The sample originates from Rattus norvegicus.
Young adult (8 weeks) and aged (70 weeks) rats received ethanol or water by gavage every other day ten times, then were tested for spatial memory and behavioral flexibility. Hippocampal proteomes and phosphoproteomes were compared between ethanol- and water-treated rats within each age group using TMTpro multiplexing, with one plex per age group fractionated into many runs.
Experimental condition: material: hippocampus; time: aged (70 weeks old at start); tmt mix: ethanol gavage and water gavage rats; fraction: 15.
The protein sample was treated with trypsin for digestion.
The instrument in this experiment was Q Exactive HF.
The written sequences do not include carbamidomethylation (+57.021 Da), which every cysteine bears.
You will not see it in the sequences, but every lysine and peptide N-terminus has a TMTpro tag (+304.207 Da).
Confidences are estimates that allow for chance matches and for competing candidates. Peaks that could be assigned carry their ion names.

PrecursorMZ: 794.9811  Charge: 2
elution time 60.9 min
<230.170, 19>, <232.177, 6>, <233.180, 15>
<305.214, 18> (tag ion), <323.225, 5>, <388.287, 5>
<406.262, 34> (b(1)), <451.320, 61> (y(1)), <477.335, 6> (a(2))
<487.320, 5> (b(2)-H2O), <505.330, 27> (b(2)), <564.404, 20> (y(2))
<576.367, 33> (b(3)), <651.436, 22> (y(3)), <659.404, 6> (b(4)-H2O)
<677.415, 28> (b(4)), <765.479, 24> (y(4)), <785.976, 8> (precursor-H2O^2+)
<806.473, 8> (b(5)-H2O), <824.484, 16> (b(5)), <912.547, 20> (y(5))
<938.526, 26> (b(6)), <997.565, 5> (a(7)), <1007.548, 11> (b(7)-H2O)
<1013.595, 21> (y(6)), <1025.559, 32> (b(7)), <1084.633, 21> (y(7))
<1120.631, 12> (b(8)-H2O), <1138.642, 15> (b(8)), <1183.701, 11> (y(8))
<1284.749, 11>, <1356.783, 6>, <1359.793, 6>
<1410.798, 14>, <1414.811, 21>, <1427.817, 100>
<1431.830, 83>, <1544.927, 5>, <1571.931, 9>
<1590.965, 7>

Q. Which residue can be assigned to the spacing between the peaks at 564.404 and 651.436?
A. Delta = 87.032; match: serine (S) (residue mass 87.032).

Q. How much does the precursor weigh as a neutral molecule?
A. By the relation M = (m/z − 1.00728) × 2, M is 1587.948 Da.

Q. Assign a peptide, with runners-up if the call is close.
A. {"TVATFNSIK": "99%"}